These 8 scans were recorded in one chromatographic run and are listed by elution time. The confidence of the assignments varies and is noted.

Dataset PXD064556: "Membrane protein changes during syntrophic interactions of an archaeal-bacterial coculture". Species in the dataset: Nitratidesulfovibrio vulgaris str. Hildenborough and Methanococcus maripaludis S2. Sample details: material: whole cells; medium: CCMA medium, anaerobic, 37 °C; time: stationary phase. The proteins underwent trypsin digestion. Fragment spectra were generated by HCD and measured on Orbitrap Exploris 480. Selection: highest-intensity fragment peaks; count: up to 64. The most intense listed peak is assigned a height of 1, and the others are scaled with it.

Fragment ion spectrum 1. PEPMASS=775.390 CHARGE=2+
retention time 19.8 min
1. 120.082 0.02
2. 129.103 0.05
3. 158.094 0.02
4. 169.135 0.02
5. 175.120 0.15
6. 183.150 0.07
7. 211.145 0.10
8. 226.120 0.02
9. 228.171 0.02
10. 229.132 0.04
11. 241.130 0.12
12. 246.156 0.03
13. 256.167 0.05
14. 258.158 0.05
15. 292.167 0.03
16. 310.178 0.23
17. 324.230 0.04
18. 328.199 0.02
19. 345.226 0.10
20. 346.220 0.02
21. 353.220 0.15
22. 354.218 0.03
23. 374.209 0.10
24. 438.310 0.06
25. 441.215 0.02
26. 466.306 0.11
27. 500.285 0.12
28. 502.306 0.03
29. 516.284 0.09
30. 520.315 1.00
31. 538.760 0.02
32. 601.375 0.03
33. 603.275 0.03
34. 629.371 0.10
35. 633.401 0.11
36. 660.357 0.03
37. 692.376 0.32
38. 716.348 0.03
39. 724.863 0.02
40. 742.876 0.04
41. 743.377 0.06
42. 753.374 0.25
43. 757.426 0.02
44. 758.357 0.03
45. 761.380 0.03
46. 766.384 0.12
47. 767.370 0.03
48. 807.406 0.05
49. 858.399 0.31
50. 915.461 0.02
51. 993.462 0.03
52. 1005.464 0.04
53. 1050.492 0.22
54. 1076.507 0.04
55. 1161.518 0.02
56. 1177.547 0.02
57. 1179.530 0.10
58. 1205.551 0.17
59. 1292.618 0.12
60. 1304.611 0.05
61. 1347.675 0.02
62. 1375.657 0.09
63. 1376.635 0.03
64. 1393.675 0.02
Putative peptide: TRIEGGEDFAEVAR (prob. 0.99)
Share of listed intensity explained: 46% | Protein's organism: Nitratidesulfovibrio vulgaris
Annotated peaks: 120.082: Imm-F, 158.094: y1-NH3, 175.120: y1, 229.132: y2-NH3, 241.130: b2-NH3, 246.156: y2, 258.158: b2, 328.199: y3-NH3, 345.226: y3, 354.218: b3-NH3, 500.285: b4, 538.760: b10 2+, 603.275: b11 2+, 692.376: y6, 716.348: y13-NH3 2+, 724.863: y13 2+, 743.377: b7, 766.384: p-H2O 2+, 807.406: y7, 858.399: b8, 993.462: y9, 1005.464: b9, 1050.492: y10, 1076.507: b10, 1161.518: y11-H2O, 1177.547: a11, 1179.530: y11, 1205.551: b11, 1292.618: y12, 1304.611: b12, 1375.657: b13

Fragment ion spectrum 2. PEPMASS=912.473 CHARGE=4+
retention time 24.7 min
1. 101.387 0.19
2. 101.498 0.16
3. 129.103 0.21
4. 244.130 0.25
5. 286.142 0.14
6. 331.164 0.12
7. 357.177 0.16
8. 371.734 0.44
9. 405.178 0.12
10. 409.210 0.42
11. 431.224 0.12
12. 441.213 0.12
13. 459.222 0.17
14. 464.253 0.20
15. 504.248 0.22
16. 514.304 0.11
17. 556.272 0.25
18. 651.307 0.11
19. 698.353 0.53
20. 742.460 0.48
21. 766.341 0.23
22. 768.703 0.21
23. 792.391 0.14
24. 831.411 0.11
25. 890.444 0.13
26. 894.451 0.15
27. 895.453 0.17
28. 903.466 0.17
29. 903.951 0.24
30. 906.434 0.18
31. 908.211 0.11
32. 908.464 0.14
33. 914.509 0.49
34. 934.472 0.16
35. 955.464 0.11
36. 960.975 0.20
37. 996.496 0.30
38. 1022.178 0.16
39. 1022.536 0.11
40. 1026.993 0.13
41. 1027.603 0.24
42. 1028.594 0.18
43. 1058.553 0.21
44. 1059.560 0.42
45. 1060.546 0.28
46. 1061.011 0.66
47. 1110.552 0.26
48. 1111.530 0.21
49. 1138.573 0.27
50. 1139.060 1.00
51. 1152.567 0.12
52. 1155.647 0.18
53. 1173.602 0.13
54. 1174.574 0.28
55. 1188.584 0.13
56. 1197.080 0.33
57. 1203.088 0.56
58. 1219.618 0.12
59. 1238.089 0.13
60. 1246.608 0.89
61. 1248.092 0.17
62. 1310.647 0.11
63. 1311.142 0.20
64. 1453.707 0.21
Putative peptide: IGKDGIHGATFSSEELHEGSPATAVQIGDPITQRK (prob. 0.60)
Annotated peaks: 129.103: y1-H2O, 286.142: internal DGI, 357.177: internal SPAT, 371.734: y6 2+, 514.304: y9 2+, 742.460: y6, 831.411: b25 3+, 890.444: b17 2+, 908.211: p-NH3 4+, 908.464: p-NH3 4+ 13C, 914.509: y8, 1026.993: b20 2+, 1027.603: y9, 1059.560: y20 2+, 1152.567: b23-H2O 2+, 1155.647: y10, 1188.584: b24-NH3 2+, 1197.080: b24 2+, 1238.089: b25-NH3 2+, 1246.608: b25 2+, 1310.647: b26 2+, 1311.142: b26 2+ 13C
Likely interfering peptide: SGVSGAGVEASQTTHFANVNENIGPYK, charge 3, m/z 912.11; its peaks: 244.130: b3, 331.164: b4, 459.222: b6, 464.253: y4, 934.472: y8

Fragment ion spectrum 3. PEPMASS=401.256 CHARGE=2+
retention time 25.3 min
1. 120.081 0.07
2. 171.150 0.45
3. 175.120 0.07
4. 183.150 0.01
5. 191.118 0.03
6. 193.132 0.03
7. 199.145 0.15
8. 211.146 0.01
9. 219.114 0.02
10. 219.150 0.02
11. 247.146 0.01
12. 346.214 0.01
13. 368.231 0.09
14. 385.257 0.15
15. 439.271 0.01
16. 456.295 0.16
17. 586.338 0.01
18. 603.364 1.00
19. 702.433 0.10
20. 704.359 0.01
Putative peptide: VVFAPLR (prob. 0.99)
Share of listed intensity explained: 98% | Protein's organism: Nitratidesulfovibrio vulgaris
Annotated peaks: 120.081: Imm-F, 171.150: a2, 175.120: y1, 183.150: internal PL-CO, 191.118: internal FA-CO, 199.145: b2, 211.146: internal PL, 219.114: internal FA, 219.150: internal VF-CO, 247.146: internal VF, 346.214: b3, 368.231: y3-NH3, 385.257: y3, 439.271: y4-NH3, 456.295: y4, 586.338: y5-NH3, 603.364: y5, 702.433: y6

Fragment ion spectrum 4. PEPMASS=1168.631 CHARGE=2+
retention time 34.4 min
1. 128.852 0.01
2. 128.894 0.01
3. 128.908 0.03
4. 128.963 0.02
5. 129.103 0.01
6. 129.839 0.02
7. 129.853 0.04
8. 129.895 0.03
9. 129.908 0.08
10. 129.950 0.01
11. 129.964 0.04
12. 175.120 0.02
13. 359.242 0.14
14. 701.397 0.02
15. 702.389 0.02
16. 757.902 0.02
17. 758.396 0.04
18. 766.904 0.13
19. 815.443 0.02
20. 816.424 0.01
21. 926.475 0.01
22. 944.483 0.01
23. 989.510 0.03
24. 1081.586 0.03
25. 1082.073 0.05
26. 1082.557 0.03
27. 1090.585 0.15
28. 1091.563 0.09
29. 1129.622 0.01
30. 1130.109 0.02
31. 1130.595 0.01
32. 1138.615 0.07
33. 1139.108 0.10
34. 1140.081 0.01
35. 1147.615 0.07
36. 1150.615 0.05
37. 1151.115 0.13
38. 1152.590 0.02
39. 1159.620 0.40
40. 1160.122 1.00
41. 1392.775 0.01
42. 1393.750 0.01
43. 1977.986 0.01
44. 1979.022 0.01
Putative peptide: IISYLVDEFRRENGGIDLAR (prob. 0.90)
Share of listed intensity explained: 60% | Protein's organism: Nitratidesulfovibrio vulgaris
Annotated peaks: 175.120: y1, 359.242: y3, 701.397: y7, 757.902: y13-H2O 2+, 758.396: y13-NH3 2+, 766.904: y13 2+, 815.443: y8, 926.475: y9-H2O, 944.483: y9, 989.510: b17 2+, 1159.620: p-H2O 2+, 1160.122: p-NH3 2+, 1392.775: b11

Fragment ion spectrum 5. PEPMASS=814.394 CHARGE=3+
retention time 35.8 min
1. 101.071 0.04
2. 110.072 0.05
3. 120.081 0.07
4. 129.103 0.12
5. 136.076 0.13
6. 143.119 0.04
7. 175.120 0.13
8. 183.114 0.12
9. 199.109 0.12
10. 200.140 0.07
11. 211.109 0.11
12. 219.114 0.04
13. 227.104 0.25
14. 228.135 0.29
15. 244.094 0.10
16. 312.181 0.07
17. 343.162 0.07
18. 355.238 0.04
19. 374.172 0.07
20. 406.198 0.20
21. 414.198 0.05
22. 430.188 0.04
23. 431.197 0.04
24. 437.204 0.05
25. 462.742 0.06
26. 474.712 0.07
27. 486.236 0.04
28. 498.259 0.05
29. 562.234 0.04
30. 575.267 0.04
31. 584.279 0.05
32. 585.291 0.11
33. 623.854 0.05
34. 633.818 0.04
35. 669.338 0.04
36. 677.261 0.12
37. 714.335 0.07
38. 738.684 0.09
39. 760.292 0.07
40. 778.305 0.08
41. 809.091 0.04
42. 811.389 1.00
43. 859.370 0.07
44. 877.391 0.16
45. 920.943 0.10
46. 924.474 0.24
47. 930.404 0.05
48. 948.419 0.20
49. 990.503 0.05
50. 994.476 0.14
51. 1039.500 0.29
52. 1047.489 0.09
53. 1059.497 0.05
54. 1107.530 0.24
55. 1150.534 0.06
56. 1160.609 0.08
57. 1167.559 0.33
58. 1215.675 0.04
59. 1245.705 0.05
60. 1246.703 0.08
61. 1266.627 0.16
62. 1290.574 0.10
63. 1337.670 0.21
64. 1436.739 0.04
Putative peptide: INPEFGMDTVAVQDLPESWHR (prob. 0.99)
Share of listed intensity explained: 73% | Protein's organism: Nitratidesulfovibrio vulgaris
Annotated peaks: 101.071: Imm-Q, 110.072: Imm-H, 120.081: Imm-F, 175.120: y1, 199.109: internal PE-CO, 200.140: a2, 211.109: b2-NH3, 227.104: internal PE, 228.135: b2, 244.094: internal QD, 312.181: y2, 343.162: internal VQD, 374.172: internal PEF, 406.198: y6 2+, 414.198: internal AVQD, 431.197: internal PEFG, 437.204: b4-NH3, 462.742: y7 2+, 498.259: y3, 562.234: internal PEFGM, 584.279: y9 2+, 585.291: y4, 633.818: y10 2+, 669.338: y11 2+, 677.261: internal PEFGMD, 714.335: y5, 738.684: y19 3+, 811.389: y6, 920.943: y16 2+, 924.474: y7, 994.476: y17 2+, 1039.500: y8, 1107.530: y19 2+, 1150.534: y9-NH3, 1167.559: y9, 1266.627: y10, 1337.670: y11, 1436.739: y12

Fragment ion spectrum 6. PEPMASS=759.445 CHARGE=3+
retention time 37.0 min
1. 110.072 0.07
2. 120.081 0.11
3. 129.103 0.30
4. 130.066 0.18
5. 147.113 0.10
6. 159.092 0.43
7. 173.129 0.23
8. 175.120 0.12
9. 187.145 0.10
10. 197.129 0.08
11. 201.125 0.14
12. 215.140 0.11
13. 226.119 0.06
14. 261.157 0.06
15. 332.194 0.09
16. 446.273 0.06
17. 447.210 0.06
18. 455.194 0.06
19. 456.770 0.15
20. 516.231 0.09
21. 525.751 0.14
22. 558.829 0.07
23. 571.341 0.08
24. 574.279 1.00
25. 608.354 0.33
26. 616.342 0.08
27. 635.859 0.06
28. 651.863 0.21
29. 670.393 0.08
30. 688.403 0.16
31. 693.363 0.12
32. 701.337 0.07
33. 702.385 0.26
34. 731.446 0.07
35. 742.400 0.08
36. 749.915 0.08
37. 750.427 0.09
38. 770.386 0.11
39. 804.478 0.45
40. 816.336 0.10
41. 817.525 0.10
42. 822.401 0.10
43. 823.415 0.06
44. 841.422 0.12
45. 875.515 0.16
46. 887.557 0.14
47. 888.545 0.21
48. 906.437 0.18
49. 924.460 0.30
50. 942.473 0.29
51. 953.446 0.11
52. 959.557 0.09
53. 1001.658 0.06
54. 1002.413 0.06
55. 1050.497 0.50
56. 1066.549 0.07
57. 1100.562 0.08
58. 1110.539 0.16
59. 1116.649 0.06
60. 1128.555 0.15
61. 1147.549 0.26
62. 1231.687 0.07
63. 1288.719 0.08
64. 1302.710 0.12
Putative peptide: LSFQKLLEVTEIAPVPQHVK (prob. 0.90)
Share of listed intensity explained: 22% | Protein's organism: Nitratidesulfovibrio vulgaris
Annotated peaks: 110.072: Imm-H, 120.081: Imm-F, 129.103: y1-H2O, 147.113: y1, 173.129: a2, 201.125: b2, 571.341: b10-H2O 2+, 608.354: y5, 635.859: b11-H2O 2+, 804.478: y7, 875.515: y8, 959.557: b8, 1288.719: b11
Likely interfering peptide: TVVFAHDATWPPMEFVDANK, charge 3, m/z 759.04; its peaks: 261.157: y2, 332.194: y3, 693.363: y6, 770.386: b7, 822.401: y7, 841.422: b8, 942.473: b9, 953.446: y8, 1050.497: y9, 1128.555: b10, 1147.549: y10

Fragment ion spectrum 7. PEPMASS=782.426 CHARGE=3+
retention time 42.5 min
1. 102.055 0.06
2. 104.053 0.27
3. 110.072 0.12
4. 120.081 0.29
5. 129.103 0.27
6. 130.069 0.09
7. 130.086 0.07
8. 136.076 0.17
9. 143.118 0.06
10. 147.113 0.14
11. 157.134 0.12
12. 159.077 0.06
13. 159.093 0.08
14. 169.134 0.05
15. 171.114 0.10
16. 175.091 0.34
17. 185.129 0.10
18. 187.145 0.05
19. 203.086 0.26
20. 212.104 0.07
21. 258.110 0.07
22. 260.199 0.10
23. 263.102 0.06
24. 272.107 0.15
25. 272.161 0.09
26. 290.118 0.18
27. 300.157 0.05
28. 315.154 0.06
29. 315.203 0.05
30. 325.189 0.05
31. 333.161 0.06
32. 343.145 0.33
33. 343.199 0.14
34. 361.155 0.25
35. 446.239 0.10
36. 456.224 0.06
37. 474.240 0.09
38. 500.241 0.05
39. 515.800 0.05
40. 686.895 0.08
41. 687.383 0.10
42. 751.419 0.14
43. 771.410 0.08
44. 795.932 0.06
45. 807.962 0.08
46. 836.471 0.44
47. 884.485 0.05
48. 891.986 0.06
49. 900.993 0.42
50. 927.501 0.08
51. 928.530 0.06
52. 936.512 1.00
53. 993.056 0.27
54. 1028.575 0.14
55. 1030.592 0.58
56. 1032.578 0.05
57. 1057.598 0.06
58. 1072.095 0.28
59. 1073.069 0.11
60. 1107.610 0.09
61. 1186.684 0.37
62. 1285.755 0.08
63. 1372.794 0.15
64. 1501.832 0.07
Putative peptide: MASAIAEGLESVGVPTRVMWLK (prob. 0.99)
Share of listed intensity explained: 81% | Protein's organism: Nitratidesulfovibrio vulgaris
Annotated peaks: 102.055: Imm-E, 104.053: Imm-M, 129.103: y1-H2O, 130.086: y1-NH3, 143.118: internal GL-CO, 147.113: y1, 157.134: internal AI-CO, 159.077: internal AS, 159.093: Imm-W, 171.114: internal GL, 175.091: a2, 185.129: internal AI, 203.086: b2, 258.110: internal AEG, 260.199: y2, 272.107: b3-H2O, 272.161: internal SAI, 290.118: b3, 300.157: internal EGL, 333.161: a4, 343.145: b4-H2O, 343.199: internal ASAI, 361.155: b4, 474.240: b5, 515.800: y8 2+, 686.895: y12 2+, 751.419: y13 2+, 807.962: y14 2+, 836.471: y15 2+, 891.986: y16-H2O 2+, 900.993: y16 2+, 927.501: y17-H2O 2+, 936.512: y17 2+, 993.056: y18 2+, 1028.575: y19 2+, 1030.592: y8, 1072.095: y20 2+, 1107.610: y21 2+, 1186.684: y10, 1285.755: y11, 1372.794: y12, 1501.832: y13

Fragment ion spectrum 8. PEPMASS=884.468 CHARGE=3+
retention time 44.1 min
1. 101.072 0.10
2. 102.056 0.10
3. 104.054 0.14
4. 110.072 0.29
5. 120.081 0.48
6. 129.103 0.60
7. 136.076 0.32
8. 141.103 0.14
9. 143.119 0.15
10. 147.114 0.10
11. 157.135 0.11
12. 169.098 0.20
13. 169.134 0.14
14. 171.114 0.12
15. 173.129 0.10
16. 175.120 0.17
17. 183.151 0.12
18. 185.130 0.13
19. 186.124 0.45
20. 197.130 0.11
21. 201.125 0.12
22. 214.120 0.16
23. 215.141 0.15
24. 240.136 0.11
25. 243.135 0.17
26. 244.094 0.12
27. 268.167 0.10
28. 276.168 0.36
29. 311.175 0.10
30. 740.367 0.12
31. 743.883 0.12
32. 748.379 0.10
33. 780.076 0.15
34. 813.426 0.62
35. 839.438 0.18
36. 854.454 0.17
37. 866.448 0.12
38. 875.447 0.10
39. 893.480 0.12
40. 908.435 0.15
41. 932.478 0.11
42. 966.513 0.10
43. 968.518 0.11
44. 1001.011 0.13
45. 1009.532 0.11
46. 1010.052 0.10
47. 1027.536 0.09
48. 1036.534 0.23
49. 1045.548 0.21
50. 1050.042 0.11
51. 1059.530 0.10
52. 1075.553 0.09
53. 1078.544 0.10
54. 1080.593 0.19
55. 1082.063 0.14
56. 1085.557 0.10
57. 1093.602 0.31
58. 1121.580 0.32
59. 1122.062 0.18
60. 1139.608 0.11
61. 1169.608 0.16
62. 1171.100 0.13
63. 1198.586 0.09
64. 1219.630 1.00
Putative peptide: LEAPAAYEVGSELDVTLFATGDRVK (prob. 0.90)
Share of listed intensity explained: 23% | Protein's organism: Nitratidesulfovibrio vulgaris
Annotated peaks: 102.056: Imm-E, 120.081: Imm-F, 129.103: y1-H2O, 136.076: Imm-Y, 147.114: y1, 215.141: a2, 243.135: b2, 780.076: y22 3+, 854.454: y16 2+, 968.518: y18 2+, 1050.042: y19 2+, 1085.557: y20 2+, 1169.608: y22 2+